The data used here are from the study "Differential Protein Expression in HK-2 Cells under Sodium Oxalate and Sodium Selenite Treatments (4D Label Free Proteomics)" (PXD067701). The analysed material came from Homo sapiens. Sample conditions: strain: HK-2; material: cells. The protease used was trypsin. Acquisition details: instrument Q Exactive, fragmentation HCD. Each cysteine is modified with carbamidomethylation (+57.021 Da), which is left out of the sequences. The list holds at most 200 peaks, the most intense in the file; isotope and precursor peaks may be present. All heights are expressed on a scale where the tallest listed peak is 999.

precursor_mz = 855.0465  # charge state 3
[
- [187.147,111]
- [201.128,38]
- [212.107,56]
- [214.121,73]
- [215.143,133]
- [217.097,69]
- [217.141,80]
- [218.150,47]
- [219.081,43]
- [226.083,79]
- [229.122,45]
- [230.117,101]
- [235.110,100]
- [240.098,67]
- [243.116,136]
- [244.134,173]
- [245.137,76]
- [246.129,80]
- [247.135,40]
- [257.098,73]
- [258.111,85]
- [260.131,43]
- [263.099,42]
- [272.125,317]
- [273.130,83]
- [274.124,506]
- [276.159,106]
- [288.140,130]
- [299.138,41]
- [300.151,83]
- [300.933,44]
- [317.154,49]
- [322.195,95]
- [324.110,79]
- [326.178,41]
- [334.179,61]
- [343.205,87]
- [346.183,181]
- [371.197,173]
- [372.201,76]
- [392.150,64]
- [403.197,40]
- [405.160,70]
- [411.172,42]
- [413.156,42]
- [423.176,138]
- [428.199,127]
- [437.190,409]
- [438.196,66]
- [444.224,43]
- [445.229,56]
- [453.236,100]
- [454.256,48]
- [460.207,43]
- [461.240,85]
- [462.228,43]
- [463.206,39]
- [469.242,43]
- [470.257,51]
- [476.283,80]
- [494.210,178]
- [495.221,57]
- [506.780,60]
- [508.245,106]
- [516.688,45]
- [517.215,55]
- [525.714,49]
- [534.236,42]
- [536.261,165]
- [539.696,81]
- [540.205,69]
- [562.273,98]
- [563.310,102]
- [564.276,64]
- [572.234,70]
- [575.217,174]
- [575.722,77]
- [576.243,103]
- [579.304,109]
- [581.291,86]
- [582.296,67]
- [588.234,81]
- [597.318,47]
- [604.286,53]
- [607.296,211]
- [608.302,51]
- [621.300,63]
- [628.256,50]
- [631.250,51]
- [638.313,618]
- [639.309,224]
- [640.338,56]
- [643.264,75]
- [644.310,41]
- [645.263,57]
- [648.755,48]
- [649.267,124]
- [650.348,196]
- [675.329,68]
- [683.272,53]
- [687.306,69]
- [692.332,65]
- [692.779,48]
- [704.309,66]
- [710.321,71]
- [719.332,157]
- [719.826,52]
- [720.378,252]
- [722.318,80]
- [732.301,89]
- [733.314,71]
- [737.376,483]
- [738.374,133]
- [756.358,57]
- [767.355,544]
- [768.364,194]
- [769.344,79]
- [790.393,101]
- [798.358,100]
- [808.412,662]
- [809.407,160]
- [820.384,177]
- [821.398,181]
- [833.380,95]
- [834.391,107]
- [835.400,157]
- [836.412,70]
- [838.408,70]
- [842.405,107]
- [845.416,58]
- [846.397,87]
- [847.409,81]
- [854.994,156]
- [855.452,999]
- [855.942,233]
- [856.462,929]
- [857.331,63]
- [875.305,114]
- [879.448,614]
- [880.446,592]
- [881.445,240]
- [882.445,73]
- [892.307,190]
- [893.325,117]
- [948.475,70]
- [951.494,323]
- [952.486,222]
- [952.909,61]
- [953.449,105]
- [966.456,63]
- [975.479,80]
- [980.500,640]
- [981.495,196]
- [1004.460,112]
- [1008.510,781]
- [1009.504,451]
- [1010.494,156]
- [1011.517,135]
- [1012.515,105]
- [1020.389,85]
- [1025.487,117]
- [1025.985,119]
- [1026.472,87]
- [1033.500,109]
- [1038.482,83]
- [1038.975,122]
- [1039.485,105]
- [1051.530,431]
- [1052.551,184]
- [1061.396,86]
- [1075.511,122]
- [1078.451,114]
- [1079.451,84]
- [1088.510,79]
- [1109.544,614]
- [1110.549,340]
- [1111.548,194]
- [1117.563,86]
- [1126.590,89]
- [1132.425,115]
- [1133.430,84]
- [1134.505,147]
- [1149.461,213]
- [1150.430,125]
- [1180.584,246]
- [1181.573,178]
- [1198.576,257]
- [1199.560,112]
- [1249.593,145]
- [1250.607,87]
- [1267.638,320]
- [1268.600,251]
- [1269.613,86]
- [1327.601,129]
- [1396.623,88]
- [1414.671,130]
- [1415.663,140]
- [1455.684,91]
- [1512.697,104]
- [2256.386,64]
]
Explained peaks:
* 322.195 = y2
* 453.236 = y3
* 581.291 = y4
* 638.313 = y5
* 767.355 = y6
* 1008.510 = y9
* 1109.544 = y10
* 1180.584 = y11
* 1414.671 = y13
* 892.307 = b8
* 1249.593 = y12-H2O
* 226.083 = b2-NH3
* 582.296 = y4 13C
* 768.364 = y6 13C
* 1110.549 = y10 13C
* 1111.548 = y10 13C2
* 1250.607 = y12-H2O 13C
* 1415.663 = y13 13C
Call: NQGQCGSCWAFSATGALEGQMFR
ID confidence: 0.90
Modifications: only the fixed ones; Chemical formula: C107H159N33O35S3; Theoretical neutral mass: 2562.0838 Da; Precursor mass error: +13.2 ppm; Intensity explained: 16%; Bond coverage: 10 of 22; From protein: Procathepsin L (CTSL, P07711)